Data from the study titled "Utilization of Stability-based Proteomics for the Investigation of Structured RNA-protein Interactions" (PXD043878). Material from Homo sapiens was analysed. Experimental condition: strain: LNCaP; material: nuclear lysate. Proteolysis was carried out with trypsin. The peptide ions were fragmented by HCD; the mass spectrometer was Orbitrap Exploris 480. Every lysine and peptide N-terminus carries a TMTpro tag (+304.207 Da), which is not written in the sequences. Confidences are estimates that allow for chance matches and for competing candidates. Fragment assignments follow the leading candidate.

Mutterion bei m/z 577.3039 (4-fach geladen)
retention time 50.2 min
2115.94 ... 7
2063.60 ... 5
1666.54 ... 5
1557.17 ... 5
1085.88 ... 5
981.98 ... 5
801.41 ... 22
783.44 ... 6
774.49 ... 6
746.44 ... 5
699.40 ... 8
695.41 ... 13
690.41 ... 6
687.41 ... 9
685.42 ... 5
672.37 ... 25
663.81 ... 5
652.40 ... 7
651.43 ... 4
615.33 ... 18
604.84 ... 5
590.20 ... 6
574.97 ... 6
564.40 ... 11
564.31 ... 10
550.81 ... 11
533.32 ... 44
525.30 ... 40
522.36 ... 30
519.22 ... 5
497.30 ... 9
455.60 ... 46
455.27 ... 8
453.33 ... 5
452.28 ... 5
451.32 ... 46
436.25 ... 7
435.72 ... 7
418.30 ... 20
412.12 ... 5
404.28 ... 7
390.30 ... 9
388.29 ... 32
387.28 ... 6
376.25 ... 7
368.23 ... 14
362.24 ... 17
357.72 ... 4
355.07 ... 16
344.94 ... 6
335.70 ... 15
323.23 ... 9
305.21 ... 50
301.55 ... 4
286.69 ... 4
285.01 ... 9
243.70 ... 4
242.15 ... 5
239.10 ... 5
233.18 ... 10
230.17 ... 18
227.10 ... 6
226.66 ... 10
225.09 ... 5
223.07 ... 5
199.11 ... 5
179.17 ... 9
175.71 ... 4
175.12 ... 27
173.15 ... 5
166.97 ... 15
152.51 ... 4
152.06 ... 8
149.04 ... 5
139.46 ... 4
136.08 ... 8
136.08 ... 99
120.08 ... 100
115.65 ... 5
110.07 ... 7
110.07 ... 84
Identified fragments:
y(1) +R: 175.12
y(6)++: 550.81
y(7)++ +E: 615.33
b(1) +G: 362.24
b(2) +Y: 525.30
b(3) +F: 672.37
b(4) +E: 801.41
a(2): 497.30
imm. F: 120.08
imm. Y: 136.08
tag ion: 305.21
Peptide matches:
- GYFEYIEENKYSR, 99%
Elemental formula: C94[13C]14H158N20[15N]4O31
Calculated monoisotopic mass: 2305.1876 Da
Error: -0.5 ppm
Intensity explained: 36%
Cleavages seen: 7 of 12
Protein's organism: Homo sapiens
Order not fixed by the main ion series: Y5-I6, E8-S12